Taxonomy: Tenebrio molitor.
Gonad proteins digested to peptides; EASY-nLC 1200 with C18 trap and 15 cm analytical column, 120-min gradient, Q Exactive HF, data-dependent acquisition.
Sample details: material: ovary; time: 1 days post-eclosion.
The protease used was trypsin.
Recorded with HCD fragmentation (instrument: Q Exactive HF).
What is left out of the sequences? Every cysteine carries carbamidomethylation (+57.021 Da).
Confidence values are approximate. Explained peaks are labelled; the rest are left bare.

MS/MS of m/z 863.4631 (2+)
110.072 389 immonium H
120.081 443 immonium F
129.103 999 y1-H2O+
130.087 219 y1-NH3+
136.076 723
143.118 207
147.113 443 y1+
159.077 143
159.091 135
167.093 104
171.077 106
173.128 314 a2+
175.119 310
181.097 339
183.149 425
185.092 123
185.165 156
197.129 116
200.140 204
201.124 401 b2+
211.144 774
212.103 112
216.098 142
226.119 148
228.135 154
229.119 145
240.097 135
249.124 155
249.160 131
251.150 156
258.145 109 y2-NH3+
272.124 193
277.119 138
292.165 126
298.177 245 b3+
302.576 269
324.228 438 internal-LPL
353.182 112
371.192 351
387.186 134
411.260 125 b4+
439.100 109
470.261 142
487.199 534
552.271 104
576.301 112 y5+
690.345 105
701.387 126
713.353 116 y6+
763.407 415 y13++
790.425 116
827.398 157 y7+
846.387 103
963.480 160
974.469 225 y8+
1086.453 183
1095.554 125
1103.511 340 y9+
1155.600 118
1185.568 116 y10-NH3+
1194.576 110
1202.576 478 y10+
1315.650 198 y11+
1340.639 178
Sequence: SLPLIVEFNHETAQK
Match confidence: very strong
Modified residues: none
Mass error: +1.1 ppm
Intensity explained: 42%
Bonds covered: 10 of 14
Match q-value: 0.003
Species: Tenebrio molitor